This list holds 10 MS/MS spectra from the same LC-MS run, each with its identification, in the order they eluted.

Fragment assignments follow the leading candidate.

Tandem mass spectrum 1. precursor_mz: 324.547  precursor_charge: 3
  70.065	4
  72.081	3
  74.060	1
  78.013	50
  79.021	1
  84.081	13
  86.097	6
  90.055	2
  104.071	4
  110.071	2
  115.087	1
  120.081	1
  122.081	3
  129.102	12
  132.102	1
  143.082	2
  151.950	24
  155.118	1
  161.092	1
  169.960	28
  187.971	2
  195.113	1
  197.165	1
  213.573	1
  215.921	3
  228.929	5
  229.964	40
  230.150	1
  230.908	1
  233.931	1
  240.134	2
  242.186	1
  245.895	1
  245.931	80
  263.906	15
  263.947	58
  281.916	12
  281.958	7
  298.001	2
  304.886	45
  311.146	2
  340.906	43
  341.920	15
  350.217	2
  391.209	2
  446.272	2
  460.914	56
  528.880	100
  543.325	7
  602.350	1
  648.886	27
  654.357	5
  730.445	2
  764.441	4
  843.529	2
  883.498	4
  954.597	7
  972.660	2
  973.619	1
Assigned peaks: y1 = 90.055 | y2 = 161.092 | y6 = 602.350 | y7 = 730.445 | y8 = 843.529 | b2 = 242.186 | y2-H2O = 143.082 | immonium K-NH3 = 84.081 | immonium L/I = 86.097
Sequence: KIKAEIKAA (90%)
Mods: none
Species: Homo sapiens
Observed mass: 970.619 Da

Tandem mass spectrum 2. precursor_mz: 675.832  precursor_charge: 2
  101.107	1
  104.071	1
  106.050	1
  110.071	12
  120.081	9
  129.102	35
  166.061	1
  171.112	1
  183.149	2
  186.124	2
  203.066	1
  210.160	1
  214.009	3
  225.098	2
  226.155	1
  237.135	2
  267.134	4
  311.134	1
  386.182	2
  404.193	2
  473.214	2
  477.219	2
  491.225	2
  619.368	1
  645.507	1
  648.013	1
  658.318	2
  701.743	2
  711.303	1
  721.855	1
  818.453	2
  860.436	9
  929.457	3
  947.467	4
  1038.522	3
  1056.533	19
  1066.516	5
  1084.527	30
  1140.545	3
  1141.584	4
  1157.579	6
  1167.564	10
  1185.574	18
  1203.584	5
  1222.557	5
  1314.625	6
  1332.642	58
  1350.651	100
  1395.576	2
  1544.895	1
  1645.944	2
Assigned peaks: y2 = 267.134 | y3 = 404.193 | y4 = 491.225 | y12 = 1222.557 | b2 = 186.124 | b9 = 860.436 | b10 = 947.467 | b11 = 1084.527 | b12 = 1185.574 | y3-H2O = 386.182 | y4-H2O = 473.214 | b10-H2O = 929.457 | b11-H2O = 1066.516 | b12-H2O = 1167.564 | a1 = 101.107 | a11 = 1056.533 | a12 = 1157.579 | precursor = 1350.651 | immonium H = 110.071 | immonium F = 120.081
Sequence: KGFGRGGAESHTF (99%)
Mods: none
Species: Homo sapiens
Observed mass: 1349.649 Da

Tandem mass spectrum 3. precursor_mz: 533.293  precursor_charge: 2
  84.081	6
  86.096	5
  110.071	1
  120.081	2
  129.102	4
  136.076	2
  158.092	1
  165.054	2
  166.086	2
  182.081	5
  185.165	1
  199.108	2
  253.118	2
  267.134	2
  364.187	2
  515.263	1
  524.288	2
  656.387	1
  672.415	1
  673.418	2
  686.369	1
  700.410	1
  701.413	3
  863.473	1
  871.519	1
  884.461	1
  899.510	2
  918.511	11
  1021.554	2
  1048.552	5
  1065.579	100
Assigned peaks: y1 = 166.086 | y2 = 267.134 | b6 = 686.369 | y7-NH3 = 863.473 | a2 = 158.092 | precursor-H2O++ = 524.288 | precursor = 1065.579 | immonium L/I = 86.096 | immonium F = 120.081
Sequence: NASRTRITF (90%)
Mods: none
Species: Homo sapiens
Observed mass: 1064.571 Da

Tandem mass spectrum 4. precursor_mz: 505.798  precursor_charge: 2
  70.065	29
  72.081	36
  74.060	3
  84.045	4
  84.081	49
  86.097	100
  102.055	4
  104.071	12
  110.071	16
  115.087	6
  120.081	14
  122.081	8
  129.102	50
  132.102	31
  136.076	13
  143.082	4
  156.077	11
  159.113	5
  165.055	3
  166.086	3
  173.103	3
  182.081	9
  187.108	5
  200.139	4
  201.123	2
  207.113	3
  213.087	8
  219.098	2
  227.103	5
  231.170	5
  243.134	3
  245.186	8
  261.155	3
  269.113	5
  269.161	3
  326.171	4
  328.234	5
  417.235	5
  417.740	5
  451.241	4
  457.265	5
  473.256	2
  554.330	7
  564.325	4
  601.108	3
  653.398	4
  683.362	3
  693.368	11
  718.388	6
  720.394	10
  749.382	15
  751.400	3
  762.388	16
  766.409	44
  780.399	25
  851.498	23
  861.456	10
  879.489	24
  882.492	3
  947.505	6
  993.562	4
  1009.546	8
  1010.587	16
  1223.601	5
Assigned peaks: y1 = 132.102 | y2 = 245.186 | y4 = 457.265 | y6 = 683.362 | y8 = 882.492 | b2 = 200.139 | b3 = 328.234 | b5 = 554.330 | b7 = 766.409 | b8 = 879.489 | b7-NH3 = 749.382 | a8 = 851.498 | precursor = 1010.587 | internal PDI = 326.171 | immonium P = 70.065 | immonium E-H2O = 84.045 | immonium K-NH3 = 84.081 | immonium L/I = 86.097 | immonium E = 102.055
Sequence: KAKPEPDIL (99%)
Mods: none
Species: Homo sapiens
Observed mass: 1009.581 Da

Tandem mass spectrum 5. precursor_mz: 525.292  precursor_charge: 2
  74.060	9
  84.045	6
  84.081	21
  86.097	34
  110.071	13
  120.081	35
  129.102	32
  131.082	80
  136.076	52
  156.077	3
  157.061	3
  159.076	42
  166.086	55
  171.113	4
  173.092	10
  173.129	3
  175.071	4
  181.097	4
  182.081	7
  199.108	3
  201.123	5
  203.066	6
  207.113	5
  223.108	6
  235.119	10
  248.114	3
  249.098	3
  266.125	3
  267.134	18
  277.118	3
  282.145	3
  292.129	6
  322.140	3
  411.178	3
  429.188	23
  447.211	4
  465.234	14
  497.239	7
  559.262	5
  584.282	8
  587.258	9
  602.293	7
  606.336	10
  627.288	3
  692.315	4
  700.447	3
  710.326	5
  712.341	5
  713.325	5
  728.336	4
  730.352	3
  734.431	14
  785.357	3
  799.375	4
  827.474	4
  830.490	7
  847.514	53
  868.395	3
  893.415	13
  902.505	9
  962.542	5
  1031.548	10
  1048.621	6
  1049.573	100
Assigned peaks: y1 = 166.086 | y2 = 223.108 | y5 = 606.336 | y6 = 734.431 | y7 = 847.514 | y8 = 962.542 | b2 = 203.066 | b7 = 827.474 | y7-NH3 = 830.490 | a2 = 175.071 | precursor = 1049.573 | immonium K-NH3 = 84.081 | immonium L/I = 86.097 | immonium F = 120.081
Sequence: SDLKRINGF (99%)
Mods: none
Species: Homo sapiens
Observed mass: 1048.569 Da
Probable second peptide in the scan: SAYQHPTTF/2 at m/z 526.25, with b2 = 159.076 | y2 = 267.134 | b3 = 322.140 | y4 = 465.234 | b5 = 587.258 | y5 = 602.293 | y6 = 730.352 | b7 = 785.357 | y7 = 893.415

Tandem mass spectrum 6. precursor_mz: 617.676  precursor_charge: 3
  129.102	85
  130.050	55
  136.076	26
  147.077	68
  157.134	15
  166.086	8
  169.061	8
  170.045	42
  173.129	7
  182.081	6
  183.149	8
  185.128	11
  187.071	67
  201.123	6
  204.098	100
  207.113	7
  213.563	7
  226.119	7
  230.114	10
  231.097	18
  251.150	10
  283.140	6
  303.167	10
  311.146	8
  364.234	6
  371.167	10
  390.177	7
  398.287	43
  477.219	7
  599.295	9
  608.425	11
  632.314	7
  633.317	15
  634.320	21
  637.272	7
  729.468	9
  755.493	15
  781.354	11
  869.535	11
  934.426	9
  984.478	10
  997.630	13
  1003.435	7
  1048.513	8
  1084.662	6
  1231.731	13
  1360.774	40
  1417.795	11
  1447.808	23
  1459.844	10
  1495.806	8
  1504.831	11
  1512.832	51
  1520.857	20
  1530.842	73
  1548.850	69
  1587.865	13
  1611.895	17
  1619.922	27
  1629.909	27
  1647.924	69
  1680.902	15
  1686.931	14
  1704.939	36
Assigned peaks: y1 = 147.077 | y2 = 204.098 | y3 = 303.167 | b3 = 398.287 | b5 = 608.425 | b6 = 755.493 | b7 = 869.535 | b8 = 997.630 | b9 = 1084.662 | b10 = 1231.731 | b11 = 1360.774 | b12 = 1447.808 | b13 = 1548.850 | b14 = 1647.924 | b15 = 1704.939 | y1-NH3 = 130.050 | y2-NH3 = 187.071 | b13-H2O = 1530.842 | b14-H2O = 1629.909 | b15-H2O = 1686.931 | a13 = 1520.857 | a14 = 1619.922 | internal TV-CO = 173.129 | internal TV = 201.123
Sequence: RLKPLFNKSFESTVGQ (99%)
Mods: none
Species: Homo sapiens
Observed mass: 1850.006 Da

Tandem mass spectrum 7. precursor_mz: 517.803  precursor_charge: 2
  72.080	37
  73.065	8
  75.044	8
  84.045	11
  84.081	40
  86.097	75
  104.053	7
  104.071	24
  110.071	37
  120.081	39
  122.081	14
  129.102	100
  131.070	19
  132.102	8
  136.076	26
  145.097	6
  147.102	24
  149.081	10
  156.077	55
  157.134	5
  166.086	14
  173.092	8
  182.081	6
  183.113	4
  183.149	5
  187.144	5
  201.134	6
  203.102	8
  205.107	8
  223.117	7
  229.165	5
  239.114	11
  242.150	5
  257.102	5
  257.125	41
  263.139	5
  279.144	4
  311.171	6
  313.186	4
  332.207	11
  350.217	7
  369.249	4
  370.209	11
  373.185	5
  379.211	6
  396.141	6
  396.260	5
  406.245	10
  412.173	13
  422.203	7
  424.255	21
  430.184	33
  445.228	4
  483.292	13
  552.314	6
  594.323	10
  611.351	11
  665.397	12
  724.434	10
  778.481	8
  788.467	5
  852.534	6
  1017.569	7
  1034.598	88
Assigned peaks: y1 = 156.077 | y2 = 257.125 | y3 = 370.209 | y4 = 483.292 | y4++ = 242.150 | y5 = 611.351 | y6 = 724.434 | y7 = 852.534 | b3 = 311.171 | b4 = 424.255 | b5 = 552.314 | b6 = 665.397 | b7 = 778.481 | y2-H2O = 239.114 | y5-NH3 = 594.323 | b4-H2O = 406.245 | a1 = 84.045 | a4 = 396.260 | precursor = 1034.598 | immonium K-NH3 = 84.081 | immonium L/I = 86.097 | immonium H = 110.071
Sequence: [-17.0265]-QAKLQLITH (99%)
Mods: cyclisation to pyroglutamate on the N-terminus
Species: Homo sapiens
Observed mass: 1033.591 Da

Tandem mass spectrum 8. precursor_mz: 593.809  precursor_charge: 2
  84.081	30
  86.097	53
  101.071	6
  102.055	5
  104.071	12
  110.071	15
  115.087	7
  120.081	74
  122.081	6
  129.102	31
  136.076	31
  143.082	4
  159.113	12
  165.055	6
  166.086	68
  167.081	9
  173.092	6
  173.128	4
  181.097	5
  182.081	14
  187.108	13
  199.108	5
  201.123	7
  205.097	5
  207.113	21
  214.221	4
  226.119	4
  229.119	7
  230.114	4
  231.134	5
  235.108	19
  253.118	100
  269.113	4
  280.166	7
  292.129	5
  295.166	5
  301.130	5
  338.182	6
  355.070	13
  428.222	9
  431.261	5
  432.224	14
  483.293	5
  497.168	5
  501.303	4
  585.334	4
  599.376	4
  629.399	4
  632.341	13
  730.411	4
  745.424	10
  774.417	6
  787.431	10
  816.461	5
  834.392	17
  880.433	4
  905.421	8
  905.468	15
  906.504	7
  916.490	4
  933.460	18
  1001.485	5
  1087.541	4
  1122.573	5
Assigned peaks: y1 = 166.086 | y2 = 253.118 | y10 = 1087.541 | b2 = 187.108 | b5 = 501.303 | b7 = 730.411 | b8 = 787.431 | y2-H2O = 235.108 | b5-H2O = 483.293 | b9-H2O = 916.490 | a2 = 159.113 | internal GFS = 292.129 | immonium K-NH3 = 84.081 | immonium Q = 101.071 | immonium F = 120.081
Sequence: VSKSVTQGFSF (99%)
Mods: none
Species: Homo sapiens
Observed mass: 1185.603 Da

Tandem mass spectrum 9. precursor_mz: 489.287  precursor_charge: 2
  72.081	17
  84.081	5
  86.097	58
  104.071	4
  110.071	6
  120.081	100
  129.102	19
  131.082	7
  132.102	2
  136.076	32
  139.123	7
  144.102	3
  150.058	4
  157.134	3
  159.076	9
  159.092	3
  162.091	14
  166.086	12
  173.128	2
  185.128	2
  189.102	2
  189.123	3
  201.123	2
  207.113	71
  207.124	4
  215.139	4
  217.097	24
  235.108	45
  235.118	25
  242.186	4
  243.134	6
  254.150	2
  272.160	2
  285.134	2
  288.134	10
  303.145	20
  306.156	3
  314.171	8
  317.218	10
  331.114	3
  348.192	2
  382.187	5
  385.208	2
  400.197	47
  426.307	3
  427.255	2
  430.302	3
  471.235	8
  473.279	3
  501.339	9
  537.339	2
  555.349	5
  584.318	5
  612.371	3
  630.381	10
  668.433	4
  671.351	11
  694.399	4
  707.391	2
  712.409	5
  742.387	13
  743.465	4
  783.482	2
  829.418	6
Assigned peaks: y2 = 189.123 | y3 = 317.218 | y4 = 430.302 | y5 = 501.339 | y6 = 630.381 | y7 = 743.465 | b2 = 235.108 | b3 = 348.192 | y6-H2O = 612.371 | b2-H2O = 217.097 | a2 = 207.113 | internal AIE = 314.171 | internal AIEA = 385.208 | internal AIKL = 426.307 | internal IEAI = 427.255 | immonium K-NH3 = 84.081 | immonium L/I = 86.097 | immonium Y = 136.076
Sequence: YAIEAIKLG (99%)
Mods: none
Species: Homo sapiens
Observed mass: 976.559 Da
Probable second peptide in the scan: FSASLAPHF/2 at m/z 488.75, with y1 = 166.086 | y2 = 303.145 | y3 = 400.197 | y4 = 471.235 | y5 = 584.318 | y6 = 671.351 | y7 = 742.387 | y8 = 829.418

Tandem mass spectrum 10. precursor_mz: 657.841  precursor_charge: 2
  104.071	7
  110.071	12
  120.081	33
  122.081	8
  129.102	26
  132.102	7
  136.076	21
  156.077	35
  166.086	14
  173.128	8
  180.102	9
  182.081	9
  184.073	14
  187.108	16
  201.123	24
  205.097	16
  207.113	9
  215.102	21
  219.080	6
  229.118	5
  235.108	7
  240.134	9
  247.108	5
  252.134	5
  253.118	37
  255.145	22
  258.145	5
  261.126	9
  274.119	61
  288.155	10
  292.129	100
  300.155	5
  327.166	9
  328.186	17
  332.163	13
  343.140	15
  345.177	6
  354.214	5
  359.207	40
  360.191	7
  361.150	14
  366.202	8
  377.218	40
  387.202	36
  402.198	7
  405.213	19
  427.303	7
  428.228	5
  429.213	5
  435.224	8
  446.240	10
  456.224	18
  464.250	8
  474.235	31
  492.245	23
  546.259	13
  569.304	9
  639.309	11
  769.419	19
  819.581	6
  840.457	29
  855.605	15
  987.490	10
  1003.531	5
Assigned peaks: y1 = 156.077 | y2 = 255.145 | y3 = 354.214 | y6 = 569.304 | y8 = 769.419 | y9 = 840.457 | y10 = 987.490 | b2 = 215.102 | b3 = 328.186 | b5 = 546.259 | a2 = 187.108 | internal ISS = 288.155 | internal LM[+15.9949]A = 332.163 | internal ISSG = 345.177 | immonium H = 110.071
Sequence: DVLM[+15.9949]AISSGAVVH (99%)
Mods: oxidation on M4
Species: Homo sapiens
Observed mass: 1313.667 Da

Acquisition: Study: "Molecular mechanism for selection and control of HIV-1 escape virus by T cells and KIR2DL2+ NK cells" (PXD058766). Species in the dataset: Homo sapiens and Human immunodeficiency virus 1. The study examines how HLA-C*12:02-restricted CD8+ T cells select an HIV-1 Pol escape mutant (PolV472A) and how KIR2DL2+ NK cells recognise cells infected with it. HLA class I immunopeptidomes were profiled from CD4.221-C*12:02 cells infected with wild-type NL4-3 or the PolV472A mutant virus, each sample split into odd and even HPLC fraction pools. Sample details: strain: CD4.221-C*12:02; material: B lymphoblastoid cells; treatment: HIV-1 NL4-3 PolV472A infection; genotype: virus Pol V472A mutant; time: 3 days post infection; extract: HLA class I peptides (W6/32 immunoprecipitation); fraction: odd fraction pool. No protease was added before measurement. Analysis was carried out on Q Exactive HF.